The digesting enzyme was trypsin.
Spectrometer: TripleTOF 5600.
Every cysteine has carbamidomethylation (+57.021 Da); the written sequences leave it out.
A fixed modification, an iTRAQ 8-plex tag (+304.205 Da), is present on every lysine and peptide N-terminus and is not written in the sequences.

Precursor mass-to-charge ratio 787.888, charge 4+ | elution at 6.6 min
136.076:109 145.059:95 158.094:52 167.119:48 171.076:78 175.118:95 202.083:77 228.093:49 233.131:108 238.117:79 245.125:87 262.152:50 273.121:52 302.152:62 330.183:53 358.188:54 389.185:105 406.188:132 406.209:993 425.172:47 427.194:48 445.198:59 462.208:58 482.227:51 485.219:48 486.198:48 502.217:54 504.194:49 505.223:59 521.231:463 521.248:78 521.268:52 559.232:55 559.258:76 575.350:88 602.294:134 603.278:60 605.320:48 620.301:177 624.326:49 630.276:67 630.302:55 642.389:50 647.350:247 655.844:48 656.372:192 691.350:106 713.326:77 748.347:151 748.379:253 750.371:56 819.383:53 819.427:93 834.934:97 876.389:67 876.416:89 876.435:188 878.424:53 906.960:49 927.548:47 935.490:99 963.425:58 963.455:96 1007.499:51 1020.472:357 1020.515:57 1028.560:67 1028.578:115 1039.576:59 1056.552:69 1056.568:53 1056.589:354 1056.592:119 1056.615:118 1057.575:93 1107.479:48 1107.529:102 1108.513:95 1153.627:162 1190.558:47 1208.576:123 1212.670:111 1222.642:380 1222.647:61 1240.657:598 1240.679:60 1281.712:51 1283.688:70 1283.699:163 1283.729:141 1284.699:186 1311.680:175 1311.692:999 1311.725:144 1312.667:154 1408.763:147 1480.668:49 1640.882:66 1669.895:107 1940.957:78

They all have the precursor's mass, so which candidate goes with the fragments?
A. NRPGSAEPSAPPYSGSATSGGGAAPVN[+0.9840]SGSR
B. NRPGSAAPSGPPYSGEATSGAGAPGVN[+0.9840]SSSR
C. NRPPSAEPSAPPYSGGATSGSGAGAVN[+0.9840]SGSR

NRPPSAEPSAPPYSGGATSGSGAGAVN[+0.9840]SGSR, candidate C.

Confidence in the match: 99%
Marked peaks:
136.08  immonium Y
158.09  y1-NH3
175.12  y1
202.08  internal SGG
245.13  y2-NH3
262.15  y2
273.12  internal SGGA
389.19  y4-NH3
406.21  y4
482.23  y11++
502.22  y12-NH3++
521.23  y5
575.35  b2
602.29  y6-H2O
603.28  y6-NH3
620.30  y6
647.35  b10-H2O++
691.35  y7
748.35  y8
819.38  y9
834.93  b13++
876.42  y10
906.96  b15++
927.55  b6
935.49  b16++
963.46  y11
1020.47  y12
1028.58  a7
1056.57  b7
1153.63  b8
1190.56  y27++
1212.67  a9
1222.65  b9-H2O
1240.66  b9
1283.70  a10
1284.70  a10 M+1
1311.69  b10
1408.76  b11
1480.67  y18
1940.96  b17